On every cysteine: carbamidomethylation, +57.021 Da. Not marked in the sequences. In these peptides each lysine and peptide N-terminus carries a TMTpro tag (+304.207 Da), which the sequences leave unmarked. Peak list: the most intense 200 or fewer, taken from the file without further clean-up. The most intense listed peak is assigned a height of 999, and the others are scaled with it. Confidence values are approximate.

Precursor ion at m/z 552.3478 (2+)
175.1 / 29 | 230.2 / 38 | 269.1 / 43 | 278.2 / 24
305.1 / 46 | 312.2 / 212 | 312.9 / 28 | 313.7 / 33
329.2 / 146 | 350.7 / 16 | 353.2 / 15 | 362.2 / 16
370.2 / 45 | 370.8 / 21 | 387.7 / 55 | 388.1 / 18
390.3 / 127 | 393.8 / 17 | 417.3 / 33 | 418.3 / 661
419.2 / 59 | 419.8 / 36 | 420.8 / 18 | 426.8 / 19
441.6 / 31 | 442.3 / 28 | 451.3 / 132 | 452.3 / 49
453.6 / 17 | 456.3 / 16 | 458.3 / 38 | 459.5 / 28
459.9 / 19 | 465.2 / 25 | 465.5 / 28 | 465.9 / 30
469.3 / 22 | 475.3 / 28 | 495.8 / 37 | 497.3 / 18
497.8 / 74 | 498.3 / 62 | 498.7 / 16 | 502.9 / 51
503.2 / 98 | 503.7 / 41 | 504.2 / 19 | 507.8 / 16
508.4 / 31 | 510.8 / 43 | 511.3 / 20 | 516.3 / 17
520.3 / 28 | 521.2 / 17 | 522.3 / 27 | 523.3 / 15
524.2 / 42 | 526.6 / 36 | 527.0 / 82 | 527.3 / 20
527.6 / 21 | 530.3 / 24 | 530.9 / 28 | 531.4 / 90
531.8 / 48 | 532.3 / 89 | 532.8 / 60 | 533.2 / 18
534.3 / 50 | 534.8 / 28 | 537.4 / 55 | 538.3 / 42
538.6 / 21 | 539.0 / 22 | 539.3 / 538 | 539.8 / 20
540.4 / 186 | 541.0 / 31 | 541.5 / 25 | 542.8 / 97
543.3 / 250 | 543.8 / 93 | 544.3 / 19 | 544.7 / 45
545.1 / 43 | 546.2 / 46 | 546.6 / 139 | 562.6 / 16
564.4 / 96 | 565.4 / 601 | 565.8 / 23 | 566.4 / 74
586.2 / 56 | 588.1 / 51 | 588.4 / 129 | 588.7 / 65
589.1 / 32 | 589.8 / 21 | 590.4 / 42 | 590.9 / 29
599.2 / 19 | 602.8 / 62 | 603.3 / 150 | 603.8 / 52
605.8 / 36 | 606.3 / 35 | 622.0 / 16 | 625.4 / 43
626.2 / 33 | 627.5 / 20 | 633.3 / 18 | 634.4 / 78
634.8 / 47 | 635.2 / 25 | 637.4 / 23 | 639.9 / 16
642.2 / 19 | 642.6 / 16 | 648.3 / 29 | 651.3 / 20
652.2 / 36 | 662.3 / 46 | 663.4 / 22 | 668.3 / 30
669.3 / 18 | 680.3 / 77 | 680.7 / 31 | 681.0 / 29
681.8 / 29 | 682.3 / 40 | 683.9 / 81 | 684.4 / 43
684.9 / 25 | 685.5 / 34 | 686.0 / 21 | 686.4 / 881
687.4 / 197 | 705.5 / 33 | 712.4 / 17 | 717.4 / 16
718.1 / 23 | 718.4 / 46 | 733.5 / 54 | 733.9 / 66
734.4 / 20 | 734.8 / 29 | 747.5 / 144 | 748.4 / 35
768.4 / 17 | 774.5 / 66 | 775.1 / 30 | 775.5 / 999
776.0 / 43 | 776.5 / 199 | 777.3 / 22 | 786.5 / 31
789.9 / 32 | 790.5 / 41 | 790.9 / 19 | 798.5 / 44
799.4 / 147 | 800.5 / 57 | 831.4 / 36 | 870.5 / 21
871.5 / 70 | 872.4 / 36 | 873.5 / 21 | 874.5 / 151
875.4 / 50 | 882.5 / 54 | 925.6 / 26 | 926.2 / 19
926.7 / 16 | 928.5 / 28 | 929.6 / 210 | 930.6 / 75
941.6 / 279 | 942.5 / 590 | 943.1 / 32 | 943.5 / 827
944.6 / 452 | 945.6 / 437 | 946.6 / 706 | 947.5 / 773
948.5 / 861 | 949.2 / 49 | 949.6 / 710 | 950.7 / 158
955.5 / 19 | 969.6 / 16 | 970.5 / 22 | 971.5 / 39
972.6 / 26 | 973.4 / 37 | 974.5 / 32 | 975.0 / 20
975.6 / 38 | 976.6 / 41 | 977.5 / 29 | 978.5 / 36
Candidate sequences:
#1 LFPLPGR: 98%
Formula: C47[13C]7H87N11[15N]2O11; Calculated monoisotopic mass: 1102.6824 Da; Precursor mass error: -1.2 ppm; Explained intensity: 29%; Bonds covered: 5 of 6; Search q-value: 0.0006; Residues whose order the peaks leave open: P5-G6
Identified fragments:
y1 175.1
y3-NH3 312.2
y3 329.2
a1 390.3
b1 418.3
b1 M+1 419.2
y4 442.3
a2 537.4
y5 539.3
prec-H2O++ 543.3
b2 565.4
a3 634.4
y6 686.4
y6 M+1 687.4
a4 747.5
b4 775.5
b6 929.6
b6 M+1 930.6

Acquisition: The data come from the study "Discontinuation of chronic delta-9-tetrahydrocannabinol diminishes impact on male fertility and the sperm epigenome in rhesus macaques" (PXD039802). organism=Macaca mulatta. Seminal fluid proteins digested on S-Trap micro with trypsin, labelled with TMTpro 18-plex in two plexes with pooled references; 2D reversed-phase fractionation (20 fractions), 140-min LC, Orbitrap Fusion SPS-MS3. Experimental condition: run type: fraction series; material: seminal fluid; mixed conditions: pre-THC, moderate THC, heavy THC and post-discontinuation samples plus pooled reference. Cleavage enzyme: trypsin. Analysis was carried out on Orbitrap Fusion. Expect fragment mass errors of up to 0.5 m/z.